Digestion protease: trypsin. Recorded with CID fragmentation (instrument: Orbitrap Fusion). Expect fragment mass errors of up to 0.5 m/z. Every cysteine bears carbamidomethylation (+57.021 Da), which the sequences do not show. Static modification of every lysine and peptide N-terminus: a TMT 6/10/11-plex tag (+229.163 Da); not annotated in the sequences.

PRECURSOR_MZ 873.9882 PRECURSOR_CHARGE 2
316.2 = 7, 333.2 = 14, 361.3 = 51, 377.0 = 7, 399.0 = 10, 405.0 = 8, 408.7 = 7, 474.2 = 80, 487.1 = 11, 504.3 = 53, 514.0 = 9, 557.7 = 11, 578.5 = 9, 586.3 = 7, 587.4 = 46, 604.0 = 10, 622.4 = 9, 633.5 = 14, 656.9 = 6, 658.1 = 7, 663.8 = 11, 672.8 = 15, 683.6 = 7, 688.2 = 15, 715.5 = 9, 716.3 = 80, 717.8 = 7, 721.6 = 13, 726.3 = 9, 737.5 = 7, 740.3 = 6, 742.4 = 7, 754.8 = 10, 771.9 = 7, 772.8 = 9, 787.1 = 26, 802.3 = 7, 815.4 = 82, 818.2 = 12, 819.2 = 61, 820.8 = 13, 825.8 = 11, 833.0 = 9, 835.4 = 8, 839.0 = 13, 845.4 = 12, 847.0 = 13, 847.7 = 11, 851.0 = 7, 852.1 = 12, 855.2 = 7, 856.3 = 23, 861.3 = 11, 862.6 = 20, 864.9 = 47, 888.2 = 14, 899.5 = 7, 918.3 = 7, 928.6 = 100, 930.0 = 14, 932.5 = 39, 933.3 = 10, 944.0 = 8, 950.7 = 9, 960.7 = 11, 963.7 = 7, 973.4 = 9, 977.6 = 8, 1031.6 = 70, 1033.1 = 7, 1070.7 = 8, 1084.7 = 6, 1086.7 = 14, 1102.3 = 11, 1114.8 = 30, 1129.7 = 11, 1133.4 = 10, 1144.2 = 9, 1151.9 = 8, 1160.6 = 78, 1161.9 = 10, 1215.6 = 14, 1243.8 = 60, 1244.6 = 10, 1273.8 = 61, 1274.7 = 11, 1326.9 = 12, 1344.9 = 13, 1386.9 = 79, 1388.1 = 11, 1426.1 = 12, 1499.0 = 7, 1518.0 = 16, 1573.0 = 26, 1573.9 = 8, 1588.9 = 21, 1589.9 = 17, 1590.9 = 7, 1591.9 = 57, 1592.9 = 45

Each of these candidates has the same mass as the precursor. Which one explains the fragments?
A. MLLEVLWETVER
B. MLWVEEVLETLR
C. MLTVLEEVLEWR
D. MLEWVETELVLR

MLLEVLWETVER, option A.

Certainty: almost certain
Interpreted peaks:
ion	m/z
a_1+	333.2
b_1+	361.3
b_2+	474.2
y_4+	504.3
b_3+	587.4
y_5+	633.5
b_4+	716.3
b_5+	815.4
y_6+	819.2
precursor-H2O++	864.9
b_6+	928.6
y_7+	932.5
y_8+	1031.6
b_7+	1114.8
y_9+	1160.6
b_8+	1243.8
b_8+ 13C	1244.6
y_10+	1273.8
y_10+ 13C	1274.7
b_9+	1344.9
y_11+	1386.9
b_11+	1573.0
b_11+ 13C	1573.9